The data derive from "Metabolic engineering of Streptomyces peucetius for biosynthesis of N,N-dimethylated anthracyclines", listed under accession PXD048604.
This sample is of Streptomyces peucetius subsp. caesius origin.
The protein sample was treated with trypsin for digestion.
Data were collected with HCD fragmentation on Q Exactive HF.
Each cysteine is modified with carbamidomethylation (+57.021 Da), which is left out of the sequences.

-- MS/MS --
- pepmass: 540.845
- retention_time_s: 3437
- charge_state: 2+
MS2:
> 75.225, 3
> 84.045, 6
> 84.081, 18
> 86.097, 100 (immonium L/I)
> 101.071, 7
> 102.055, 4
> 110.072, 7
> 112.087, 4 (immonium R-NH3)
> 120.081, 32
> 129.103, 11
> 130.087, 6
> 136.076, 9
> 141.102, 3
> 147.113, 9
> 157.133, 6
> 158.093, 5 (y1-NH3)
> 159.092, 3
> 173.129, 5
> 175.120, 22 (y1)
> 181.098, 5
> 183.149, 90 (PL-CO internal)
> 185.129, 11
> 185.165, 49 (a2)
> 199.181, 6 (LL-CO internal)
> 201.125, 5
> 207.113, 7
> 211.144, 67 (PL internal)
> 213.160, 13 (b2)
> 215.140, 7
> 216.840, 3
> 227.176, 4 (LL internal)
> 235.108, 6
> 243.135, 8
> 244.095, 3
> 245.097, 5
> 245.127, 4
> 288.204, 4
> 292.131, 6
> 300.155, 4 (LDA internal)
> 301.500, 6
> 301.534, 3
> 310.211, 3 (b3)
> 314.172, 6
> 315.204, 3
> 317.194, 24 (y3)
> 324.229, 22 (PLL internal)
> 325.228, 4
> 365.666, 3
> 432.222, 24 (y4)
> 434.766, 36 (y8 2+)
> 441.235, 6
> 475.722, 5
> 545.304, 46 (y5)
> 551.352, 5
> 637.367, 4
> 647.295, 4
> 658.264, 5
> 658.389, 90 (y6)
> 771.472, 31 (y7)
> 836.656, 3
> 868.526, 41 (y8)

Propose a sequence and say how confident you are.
{"LVPLLLDAAR": "99%"}

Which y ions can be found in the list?
y1, y3, y4, y5, y6, y7 and y8.

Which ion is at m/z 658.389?
It is y6 at m/z 658.389: the last 6 residues (LLDAAR), charge 1+.